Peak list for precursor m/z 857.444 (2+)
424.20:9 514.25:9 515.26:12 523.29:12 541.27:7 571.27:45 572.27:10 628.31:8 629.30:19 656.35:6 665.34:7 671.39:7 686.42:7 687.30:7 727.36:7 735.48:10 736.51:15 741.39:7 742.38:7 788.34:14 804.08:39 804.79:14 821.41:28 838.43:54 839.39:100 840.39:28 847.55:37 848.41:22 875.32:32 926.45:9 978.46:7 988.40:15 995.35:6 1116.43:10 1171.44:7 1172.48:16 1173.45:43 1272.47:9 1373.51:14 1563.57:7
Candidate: GALVTVGQLSC(cam)YDQAK(+4)
Certainty: confident, 99%
PTMs: carbamidomethylation on C11 and a SILAC label on K16 | Explained intensity: 48% | Bond coverage: 9 of 15 | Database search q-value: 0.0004 | Organism: Homo sapiens | Precursor neutral mass: 1712.873 Da | Stretches of unproven order: G1-V4, Y12-A15
Peaks accounted for: {"b5-H2O": 424.20, "b6-H2O": 523.29, "b6": 541.27, "y5": 628.31, "y6": 788.34, "b9-H2O": 821.41, "b9": 839.39, "b9 13C": 840.39, "y7": 875.32, "b10": 926.45, "y8": 988.40, "y9": 1116.43, "y10": 1173.45, "y11": 1272.47, "y12": 1373.51, "b15": 1563.57}

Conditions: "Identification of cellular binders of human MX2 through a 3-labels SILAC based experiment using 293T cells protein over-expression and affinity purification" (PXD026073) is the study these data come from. Source species: Homo sapiens. Conditions of this sample: strain: 293T; material: cell lysate; extract: streptavidin affinity purification. Proteolytic enzyme: trypsin. Spectra from LTQ Orbitrap Velos. Fragment m/z values are accurate only to about 0.5.